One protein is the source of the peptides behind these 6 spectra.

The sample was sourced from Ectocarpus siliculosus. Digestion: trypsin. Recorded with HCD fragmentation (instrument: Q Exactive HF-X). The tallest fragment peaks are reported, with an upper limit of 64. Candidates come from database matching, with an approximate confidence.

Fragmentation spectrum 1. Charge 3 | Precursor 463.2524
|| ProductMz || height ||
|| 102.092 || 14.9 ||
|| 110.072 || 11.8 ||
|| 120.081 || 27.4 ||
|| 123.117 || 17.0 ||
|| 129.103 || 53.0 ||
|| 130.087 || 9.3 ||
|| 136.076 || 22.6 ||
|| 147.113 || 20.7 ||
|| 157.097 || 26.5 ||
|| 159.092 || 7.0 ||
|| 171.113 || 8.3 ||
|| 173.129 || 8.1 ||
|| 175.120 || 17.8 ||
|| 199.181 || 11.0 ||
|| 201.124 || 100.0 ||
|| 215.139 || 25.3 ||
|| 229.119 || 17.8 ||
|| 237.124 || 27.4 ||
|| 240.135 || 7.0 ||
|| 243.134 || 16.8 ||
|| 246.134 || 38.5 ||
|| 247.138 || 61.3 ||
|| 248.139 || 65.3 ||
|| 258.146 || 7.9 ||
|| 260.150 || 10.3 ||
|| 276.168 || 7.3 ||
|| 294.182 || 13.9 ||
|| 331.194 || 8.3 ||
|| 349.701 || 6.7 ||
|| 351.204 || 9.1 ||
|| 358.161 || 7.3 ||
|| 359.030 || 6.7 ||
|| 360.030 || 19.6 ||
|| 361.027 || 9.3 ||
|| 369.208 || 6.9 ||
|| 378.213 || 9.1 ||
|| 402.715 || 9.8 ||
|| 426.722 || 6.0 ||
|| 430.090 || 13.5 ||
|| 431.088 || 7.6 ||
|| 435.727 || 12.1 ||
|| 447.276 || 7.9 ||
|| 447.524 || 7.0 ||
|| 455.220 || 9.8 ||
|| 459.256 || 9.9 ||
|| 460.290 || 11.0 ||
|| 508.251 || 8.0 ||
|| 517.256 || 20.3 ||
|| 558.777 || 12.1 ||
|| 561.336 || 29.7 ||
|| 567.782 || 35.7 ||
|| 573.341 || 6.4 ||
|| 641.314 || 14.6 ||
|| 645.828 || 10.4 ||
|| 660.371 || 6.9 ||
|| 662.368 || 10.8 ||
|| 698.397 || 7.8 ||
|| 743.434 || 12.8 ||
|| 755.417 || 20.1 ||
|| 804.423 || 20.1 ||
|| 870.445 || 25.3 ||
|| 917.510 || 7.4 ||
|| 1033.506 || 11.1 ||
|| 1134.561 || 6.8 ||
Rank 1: DIELLGSSGGKPSK 99%
Identified fragments: y1+ +K 147.11 | y3+ +PS 331.19 | y6+ +GGK 573.34 | y7+ +S 660.37 | y9+ +GS 804.42 | y9++ 402.72 | y10+ +L 917.51 | y10++ 459.26 | b2+ +DI 229.12 | b3+ +E 358.16 | y1-H2O+ 129.10 | y1-NH3+ 130.09 | y3-H2O++ 157.10 | a2+ 201.12 | internal LGS-H2O 240.14 | internal LGS 258.15

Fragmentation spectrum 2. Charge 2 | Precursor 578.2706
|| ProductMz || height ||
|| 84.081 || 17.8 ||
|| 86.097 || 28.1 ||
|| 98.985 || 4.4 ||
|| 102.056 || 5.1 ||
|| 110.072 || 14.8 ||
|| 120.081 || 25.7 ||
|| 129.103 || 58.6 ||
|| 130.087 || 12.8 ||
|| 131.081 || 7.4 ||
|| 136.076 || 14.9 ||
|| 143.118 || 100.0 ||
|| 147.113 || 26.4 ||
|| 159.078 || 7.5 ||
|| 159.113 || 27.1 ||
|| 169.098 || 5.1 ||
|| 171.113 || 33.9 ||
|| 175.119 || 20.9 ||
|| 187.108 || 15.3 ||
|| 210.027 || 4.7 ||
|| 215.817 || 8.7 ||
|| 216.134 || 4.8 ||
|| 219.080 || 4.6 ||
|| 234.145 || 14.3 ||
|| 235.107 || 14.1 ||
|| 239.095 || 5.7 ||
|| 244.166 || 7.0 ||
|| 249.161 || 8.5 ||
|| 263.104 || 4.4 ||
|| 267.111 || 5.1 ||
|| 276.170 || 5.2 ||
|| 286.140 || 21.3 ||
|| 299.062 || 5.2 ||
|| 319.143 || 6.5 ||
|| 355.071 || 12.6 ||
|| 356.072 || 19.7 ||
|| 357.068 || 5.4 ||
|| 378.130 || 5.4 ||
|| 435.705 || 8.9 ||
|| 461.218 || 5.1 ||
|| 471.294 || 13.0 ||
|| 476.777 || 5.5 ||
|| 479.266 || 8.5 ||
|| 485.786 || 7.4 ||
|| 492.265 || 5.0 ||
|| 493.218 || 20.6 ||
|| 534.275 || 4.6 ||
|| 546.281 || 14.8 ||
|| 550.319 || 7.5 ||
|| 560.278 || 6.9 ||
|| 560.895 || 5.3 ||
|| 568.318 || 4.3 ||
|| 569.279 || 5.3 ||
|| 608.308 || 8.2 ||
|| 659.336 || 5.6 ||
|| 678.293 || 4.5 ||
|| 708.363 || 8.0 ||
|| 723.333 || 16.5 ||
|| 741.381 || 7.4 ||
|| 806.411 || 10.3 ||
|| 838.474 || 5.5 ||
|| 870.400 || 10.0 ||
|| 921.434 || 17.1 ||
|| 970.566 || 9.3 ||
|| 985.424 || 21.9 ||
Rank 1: GIDFDEGM(ox)KK 99%
Identified fragments: y1+ +K 147.11 | y4+ +GM(ox)K 479.27 | y5+ +E 608.31 | y6+ +D 723.33 | y7+ +F 870.40 | y7++ 435.71 | y8+ +D 985.42 | y8++ 493.22 | b2+ +GI 171.11 | b3+ +D 286.14 | y1-H2O+ 129.10 | y1-NH3+ 130.09 | y6-CH4SO+ 659.34 | y8-CH4SO+ 921.43 | y8-CH4SO++ 461.22 | a2+ 143.12 | internal DF-CO 235.11 | internal DF 263.10 | internal DFD 378.13 | imm(K-NH3) 84.08 | imm(L/I) 86.10 | imm(E) 102.06 | imm(F) 120.08

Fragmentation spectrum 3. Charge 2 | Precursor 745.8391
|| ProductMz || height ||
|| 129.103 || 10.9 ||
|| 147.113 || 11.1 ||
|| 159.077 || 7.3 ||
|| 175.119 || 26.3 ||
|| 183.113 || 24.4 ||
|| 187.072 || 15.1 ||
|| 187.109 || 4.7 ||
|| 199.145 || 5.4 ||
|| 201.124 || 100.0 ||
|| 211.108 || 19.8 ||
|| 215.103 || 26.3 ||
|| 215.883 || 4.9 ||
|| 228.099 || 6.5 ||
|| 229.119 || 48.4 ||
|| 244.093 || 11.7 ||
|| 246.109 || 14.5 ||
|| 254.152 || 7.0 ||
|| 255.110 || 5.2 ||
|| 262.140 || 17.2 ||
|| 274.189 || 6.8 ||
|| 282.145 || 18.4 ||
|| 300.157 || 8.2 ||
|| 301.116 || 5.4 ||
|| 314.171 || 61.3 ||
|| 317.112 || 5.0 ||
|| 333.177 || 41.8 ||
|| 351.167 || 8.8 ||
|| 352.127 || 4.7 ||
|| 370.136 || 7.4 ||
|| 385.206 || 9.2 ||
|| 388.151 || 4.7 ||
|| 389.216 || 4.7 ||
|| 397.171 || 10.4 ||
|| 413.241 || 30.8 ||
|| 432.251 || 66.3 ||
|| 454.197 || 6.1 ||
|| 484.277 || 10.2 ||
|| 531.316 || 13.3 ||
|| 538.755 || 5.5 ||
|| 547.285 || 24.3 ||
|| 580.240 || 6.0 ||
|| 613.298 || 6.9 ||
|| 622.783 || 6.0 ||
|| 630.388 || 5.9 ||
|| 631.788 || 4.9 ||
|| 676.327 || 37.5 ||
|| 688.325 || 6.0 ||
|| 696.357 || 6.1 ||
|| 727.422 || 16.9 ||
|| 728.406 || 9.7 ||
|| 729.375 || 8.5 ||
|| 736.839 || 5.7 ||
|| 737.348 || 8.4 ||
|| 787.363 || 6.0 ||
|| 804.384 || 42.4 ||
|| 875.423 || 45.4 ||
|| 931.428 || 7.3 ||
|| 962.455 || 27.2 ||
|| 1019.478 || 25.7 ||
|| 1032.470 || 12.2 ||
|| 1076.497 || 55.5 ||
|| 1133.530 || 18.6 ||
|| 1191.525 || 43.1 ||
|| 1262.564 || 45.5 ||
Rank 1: EVADGGSAQEDGTVR 99%
Identified fragments: y1+ +R 175.12 | y2+ +V 274.19 | y5+ +DGT 547.29 | y6+ +E 676.33 | y7+ +Q 804.38 | y8+ +A 875.42 | y9+ +S 962.46 | y10+ +G 1019.48 | y11+ +G 1076.50 | y11++ 538.76 | y12+ +D 1191.53 | y13+ +A 1262.56 | y13++ 631.79 | b2+ +EV 229.12 | b3+ +A 300.16 | y7-NH3+ 787.36 | y13-H2O++ 622.78 | b2-H2O+ 211.11 | b3-H2O+ 282.15 | b4-H2O+ 397.17 | b5-H2O+ 454.20 | a2+ 201.12 | precursor-H2O++ 736.84 | internal SA 159.08 | internal AD 187.07 | internal ADG 244.09 | internal ADGG 301.12 | internal DGGS 317.11

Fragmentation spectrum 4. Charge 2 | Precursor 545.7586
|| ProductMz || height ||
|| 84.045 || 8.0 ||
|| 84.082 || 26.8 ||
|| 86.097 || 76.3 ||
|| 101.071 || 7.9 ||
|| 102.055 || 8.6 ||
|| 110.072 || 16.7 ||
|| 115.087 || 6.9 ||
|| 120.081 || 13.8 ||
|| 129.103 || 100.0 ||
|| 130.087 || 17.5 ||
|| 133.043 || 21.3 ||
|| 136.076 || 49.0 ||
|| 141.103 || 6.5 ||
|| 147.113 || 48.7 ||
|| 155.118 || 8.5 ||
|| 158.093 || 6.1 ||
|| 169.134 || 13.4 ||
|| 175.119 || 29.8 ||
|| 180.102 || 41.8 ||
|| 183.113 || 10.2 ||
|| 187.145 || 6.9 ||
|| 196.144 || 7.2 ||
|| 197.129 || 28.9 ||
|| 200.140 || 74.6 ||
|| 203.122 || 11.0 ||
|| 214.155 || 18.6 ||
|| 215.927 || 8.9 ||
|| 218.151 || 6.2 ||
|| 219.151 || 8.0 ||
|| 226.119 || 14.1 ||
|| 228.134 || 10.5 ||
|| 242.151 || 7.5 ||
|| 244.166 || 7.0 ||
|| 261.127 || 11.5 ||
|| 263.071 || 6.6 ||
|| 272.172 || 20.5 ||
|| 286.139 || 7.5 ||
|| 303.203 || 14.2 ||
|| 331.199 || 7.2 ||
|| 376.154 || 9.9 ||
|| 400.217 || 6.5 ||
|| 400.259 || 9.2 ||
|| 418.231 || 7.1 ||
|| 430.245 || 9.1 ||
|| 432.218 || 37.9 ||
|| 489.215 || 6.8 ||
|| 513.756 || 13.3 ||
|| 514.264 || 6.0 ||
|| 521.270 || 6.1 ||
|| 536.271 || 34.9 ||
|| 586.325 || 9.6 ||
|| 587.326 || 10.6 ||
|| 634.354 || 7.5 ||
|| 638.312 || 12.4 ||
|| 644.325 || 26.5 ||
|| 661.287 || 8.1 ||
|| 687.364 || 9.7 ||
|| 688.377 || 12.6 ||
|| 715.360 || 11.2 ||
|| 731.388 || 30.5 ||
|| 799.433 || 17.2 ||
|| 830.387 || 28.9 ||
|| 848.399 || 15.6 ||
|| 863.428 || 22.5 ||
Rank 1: LM(ox)DAPEDGVK 99%
Identified fragments: y1+ +K 147.11 | y3+ +GV 303.20 | y4+ +D 418.23 | y6+ +PE 644.33 | y7+ +A 715.36 | y8+ +D 830.39 | y9++ +M(ox) 489.22 | b2+ +LM(ox) 261.13 | b3+ +D 376.15 | y1-H2O+ 129.10 | y1-NH3+ 130.09 | y4-H2O+ 400.22 | b2-CH4SO+ 197.13 | precursor-CH4SO++ 513.76 | imm(E-H2O) 84.05 | imm(K-NH3) 84.08 | imm(L/I) 86.10 | imm(E) 102.06

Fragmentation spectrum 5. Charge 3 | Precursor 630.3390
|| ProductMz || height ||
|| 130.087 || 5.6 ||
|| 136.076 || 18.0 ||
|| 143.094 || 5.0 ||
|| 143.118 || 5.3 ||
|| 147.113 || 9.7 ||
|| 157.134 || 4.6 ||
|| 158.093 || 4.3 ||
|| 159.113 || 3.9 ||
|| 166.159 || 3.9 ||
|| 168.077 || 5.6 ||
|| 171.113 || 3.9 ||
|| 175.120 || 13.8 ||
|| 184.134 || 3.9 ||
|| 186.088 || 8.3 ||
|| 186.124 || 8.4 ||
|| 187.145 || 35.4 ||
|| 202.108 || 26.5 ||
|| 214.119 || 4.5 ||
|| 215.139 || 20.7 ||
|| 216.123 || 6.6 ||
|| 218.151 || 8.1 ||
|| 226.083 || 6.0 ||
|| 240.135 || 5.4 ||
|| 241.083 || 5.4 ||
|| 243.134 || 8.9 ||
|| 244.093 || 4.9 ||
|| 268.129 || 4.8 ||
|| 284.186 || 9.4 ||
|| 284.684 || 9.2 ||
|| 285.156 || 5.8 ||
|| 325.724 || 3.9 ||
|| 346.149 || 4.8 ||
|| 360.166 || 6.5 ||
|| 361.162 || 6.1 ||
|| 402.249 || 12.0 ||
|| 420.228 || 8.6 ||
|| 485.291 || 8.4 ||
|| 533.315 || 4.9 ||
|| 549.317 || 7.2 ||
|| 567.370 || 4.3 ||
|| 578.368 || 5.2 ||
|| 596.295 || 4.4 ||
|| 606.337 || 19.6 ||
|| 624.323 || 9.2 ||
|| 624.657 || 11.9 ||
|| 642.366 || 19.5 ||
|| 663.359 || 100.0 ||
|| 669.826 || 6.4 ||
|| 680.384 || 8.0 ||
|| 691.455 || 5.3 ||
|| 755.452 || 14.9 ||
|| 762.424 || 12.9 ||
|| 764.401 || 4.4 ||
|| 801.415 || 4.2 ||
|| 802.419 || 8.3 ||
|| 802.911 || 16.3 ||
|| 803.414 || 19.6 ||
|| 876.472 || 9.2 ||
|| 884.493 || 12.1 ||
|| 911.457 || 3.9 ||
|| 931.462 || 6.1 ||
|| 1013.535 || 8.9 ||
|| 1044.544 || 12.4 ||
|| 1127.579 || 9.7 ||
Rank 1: KPM(ox)GLVLEENVGGFGGLR 99%
Identified fragments: y1+ +R 175.12 | y4+ +GGL 402.25 | y5+ +F 549.32 | y6+ +G 606.34 | y7+ +G 663.36 | y8+ +V 762.42 | y9+ +N 876.47 | y12++ +LEE 624.32 | b6+ 642.37 | b7+ +L 755.45 | b8+ +E 884.49 | b9+ +E 1013.54 | b10+ +N 1127.58 | y1-NH3+ 158.09 | b6-CH4SO+ 578.37 | b7-CH4SO+ 691.46 | precursor-NH3+++ 624.66 | internal GL-CO 143.12 | internal GL 171.11 | internal NV-CO 186.12 | internal NV 214.12 | internal LE-CO 215.14 | internal EN-H2O 226.08 | internal LE 243.13 | internal EN 244.09

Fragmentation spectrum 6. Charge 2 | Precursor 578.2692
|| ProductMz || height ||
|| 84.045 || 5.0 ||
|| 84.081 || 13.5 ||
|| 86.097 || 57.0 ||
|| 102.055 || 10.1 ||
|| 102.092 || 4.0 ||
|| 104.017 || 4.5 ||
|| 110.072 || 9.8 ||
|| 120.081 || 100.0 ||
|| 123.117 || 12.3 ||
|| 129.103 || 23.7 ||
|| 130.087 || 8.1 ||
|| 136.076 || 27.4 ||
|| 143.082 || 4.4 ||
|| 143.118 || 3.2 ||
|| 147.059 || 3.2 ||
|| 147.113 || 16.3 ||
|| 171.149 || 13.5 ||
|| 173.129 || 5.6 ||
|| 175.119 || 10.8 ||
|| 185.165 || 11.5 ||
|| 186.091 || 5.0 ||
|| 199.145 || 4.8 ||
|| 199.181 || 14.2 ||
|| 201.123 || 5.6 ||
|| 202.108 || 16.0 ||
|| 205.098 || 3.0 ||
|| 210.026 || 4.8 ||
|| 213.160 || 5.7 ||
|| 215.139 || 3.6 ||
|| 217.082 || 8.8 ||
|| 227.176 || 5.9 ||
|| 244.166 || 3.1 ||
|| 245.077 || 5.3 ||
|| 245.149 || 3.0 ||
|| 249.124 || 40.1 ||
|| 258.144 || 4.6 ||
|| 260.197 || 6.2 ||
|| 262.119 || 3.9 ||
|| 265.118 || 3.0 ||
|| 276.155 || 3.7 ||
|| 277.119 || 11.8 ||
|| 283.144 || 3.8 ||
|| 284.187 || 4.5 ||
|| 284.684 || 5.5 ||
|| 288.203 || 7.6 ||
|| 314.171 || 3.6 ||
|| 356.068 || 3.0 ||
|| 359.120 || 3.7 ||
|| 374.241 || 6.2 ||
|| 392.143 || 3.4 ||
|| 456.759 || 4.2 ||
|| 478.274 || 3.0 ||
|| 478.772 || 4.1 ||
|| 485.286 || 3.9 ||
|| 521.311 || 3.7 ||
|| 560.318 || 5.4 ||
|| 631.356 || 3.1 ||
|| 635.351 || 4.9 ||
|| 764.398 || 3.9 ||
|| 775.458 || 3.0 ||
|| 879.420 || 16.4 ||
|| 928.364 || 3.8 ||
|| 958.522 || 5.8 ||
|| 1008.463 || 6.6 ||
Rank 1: FEDENFNLK 99%
Identified fragments: y1+ +K 147.11 | y2+ +L 260.20 | y3+ +N 374.24 | y4+ +F 521.31 | y5+ +N 635.35 | y6+ +E 764.40 | y7+ +D 879.42 | y8+ +E 1008.46 | b2+ +FE 277.12 | b3+ +D 392.14 | y1-H2O+ 129.10 | y1-NH3+ 130.09 | a2+ 249.12 | internal ED-CO 217.08 | internal ED 245.08 | internal NF 262.12 | internal DEN 359.12 | imm(E-H2O) 84.05 | imm(K-NH3) 84.08 | imm(L/I) 86.10 | imm(E) 102.06 | imm(F) 120.08

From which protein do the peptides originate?
peptidylprolyl isomerase (Esi_0197_0055, D8LHP1).

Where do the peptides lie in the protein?
KPMGLVLEENVGGFGGLR (92-109), EVADGGSAQEDGTVR (112-126), GIDFDEGMKK (141-150), LMDAPEDGVK (151-160), FEDENFNLK (255-263), DIELLGSSGGKPSK (313-326).

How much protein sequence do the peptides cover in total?
That is 76 of 336 residues, so 23%.